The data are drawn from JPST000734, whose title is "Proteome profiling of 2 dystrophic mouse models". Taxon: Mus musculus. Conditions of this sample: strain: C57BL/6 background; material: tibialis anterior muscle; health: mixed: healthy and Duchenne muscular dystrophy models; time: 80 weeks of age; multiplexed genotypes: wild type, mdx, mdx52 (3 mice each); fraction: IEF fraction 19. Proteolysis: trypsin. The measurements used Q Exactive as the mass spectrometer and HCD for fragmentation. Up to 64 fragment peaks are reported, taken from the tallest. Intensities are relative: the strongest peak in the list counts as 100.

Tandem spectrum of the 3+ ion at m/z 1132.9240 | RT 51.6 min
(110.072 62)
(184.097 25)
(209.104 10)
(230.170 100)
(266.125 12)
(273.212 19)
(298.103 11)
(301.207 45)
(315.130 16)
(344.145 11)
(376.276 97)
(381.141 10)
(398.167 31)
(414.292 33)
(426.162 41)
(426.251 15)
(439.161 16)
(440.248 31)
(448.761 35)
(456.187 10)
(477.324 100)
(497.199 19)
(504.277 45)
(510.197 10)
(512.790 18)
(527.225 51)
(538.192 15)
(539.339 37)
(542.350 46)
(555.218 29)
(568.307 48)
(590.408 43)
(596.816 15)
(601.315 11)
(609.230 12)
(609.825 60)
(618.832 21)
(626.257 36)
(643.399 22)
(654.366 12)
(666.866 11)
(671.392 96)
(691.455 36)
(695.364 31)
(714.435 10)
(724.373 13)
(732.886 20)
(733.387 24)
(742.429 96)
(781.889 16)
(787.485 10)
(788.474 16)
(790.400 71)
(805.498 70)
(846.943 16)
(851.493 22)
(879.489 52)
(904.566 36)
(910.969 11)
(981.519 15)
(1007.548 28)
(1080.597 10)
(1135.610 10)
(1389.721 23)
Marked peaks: [(110.072, "imm(H)"), (209.104, "AH internal"), (230.170, "cleaved tag"), (266.125, "HQ internal"), (273.212, "a1"), (301.207, "b1"), (344.145, "DK(succ) internal"), (376.276, "y1"), (414.292, "b2"), (440.248, "b6++"), (477.324, "y2"), (504.277, "b7++"), (542.350, "b3"), (568.307, "b8++"), (590.408, "y3"), (609.825, "b9-H2O++"), (618.832, "b9++"), (643.399, "a4"), (654.366, "b4-NH3"), (671.392, "b4"), (691.455, "y4"), (714.435, "a5"), (724.373, "b11-NH3++"), (732.886, "b11++"), (733.387, "b11++ iso1"), (742.429, "b5"), (781.889, "b12-NH3++"), (787.485, "y5-H2O"), (788.474, "y5-NH3"), (790.400, "b12++"), (805.498, "y5"), (846.943, "b13++"), (851.493, "a6"), (879.489, "b6"), (904.566, "y6"), (910.969, "b14++"), (1007.548, "b7"), (1135.610, "b8")]
Plausible peptides: {"(tmt)-ALQEAHQQTLDDLQAEEDK(succ)VNTLTK(tmt)": "90%"}
Modified residues: a TMT 6/10/11-plex tag on the N-terminus, succinylation on K19 and a TMT 6/10/11-plex tag on K25 | Share of listed intensity explained: 73% | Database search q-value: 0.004 | Precursor neutral mass: 3395.750 Da | Stretches of unproven order: L10-D11, A15-K19